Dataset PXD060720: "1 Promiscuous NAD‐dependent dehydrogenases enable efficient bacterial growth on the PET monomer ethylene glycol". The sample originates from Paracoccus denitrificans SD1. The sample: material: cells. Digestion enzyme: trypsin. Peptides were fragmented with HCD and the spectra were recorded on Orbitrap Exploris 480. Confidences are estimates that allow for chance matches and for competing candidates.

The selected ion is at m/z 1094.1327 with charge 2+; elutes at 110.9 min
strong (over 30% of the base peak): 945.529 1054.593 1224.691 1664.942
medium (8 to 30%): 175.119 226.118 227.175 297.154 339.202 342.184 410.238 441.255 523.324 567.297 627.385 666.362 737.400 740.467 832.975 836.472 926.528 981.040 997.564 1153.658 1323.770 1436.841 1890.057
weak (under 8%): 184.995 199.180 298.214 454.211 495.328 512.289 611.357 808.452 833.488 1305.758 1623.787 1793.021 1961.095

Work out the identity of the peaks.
{"175.119": "y1 +R", "627.385": "y5", "740.467": "y6 +L", "926.528": "y8 +GE", "997.564": "y9 +A", "1054.593": "y10 +G", "1153.658": "y11 +V", "1224.691": "y12 +A", "1323.770": "y13 +V", "1436.841": "y14 +L", "1664.942": "y16 +PM", "832.975": "y16++", "1793.021": "y18 +GA", "1890.057": "y19 +P", "945.529": "y19++", "1961.095": "y20 +A", "981.040": "y20++", "227.175": "b2 +II", "298.214": "b3 +A", "523.324": "b6 +PGA", "1305.758": "y13-H2O", "199.180": "a2", "495.328": "a6", "226.118": "APG internal", "297.154": "APGA internal", "339.202": "IAPG internal", "342.184": "PML internal", "441.255": "PMLV internal", "454.211": "PGAPM internal", "512.289": "PMLVA internal", "567.297": "PGAPML internal", "611.357": "PMLVAV internal"}

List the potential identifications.
IIAPGAPMLVAVGAGELPELIR
Match probability: 99%

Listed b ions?
b2, b3 and b6.

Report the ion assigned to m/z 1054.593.
Peak m/z 1054.593 -> y10: the last 10 residues (GAGELPELIR), charge 1+.

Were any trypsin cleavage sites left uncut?
No site was missed.

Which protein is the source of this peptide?
Esterase/lipase-like protein (Pden_5100, A1BCB6), residues 200 to 221.